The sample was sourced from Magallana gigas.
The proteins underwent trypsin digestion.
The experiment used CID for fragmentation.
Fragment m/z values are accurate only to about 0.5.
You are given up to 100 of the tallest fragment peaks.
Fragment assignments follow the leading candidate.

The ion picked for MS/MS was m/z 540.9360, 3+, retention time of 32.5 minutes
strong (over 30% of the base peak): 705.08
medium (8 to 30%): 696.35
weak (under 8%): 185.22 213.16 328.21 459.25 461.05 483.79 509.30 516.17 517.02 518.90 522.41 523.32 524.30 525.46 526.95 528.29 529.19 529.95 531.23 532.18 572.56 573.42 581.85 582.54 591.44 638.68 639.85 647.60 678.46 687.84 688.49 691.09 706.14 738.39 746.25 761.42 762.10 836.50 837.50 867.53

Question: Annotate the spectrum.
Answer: y(9)++ at 525.46; y(10)++ +L at 581.85; y(11)++ +M at 647.60; y(12)++ +D at 705.08; y(13)++ +I at 761.42; b(2)+ +VI at 213.16; a(2)+ at 185.22

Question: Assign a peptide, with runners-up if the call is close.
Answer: VIDMLEKNSNDNTK (secure, 99%)